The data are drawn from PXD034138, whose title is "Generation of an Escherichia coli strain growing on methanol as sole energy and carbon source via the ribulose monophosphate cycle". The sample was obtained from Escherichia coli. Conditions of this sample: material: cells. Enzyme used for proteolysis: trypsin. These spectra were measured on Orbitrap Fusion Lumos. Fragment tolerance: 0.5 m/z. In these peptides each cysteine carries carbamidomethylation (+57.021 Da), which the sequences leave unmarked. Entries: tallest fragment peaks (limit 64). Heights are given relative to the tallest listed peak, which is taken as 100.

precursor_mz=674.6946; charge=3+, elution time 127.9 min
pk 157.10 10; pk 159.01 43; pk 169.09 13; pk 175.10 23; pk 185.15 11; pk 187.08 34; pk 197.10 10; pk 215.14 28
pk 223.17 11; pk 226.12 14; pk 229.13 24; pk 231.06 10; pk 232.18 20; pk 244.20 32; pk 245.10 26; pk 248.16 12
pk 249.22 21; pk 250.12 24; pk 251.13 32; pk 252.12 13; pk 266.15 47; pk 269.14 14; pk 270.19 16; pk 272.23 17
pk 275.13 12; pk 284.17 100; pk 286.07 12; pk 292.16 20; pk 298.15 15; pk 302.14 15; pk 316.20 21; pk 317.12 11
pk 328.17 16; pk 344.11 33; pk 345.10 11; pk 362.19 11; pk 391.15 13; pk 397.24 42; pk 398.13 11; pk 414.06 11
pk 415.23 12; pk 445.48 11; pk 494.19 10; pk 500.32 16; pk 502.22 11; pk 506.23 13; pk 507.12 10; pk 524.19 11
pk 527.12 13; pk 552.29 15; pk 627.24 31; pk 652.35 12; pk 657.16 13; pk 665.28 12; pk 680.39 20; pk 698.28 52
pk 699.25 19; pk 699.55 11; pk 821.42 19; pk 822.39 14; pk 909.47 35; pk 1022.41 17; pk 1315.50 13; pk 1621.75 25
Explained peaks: 284.17 y2 +HK, 397.24 y3 +L, 627.24 y5 +TE, 698.28 y6 +A, 292.16 b2 +YK, 197.10 b3 2+ +T, 506.23 b4 +I, 821.42 b6 +EW, 266.15 y2-H2O, 680.39 y6-H2O, 275.13 b2-NH3, 159.01 imm. W, 398.13 y3 isotope, 699.25 y6 isotope
Candidate peptides:
1) YKTIEWLNYIATELHK, probability 99%
Modifications: none
Formula: C96H144N22O26
Calculated monoisotopic mass: 2021.0622 Da
Bonds covered: 8 of 15
From protein: Glutathione S-transferase GstA (gstA, P0A9D3)
Residues: 92-107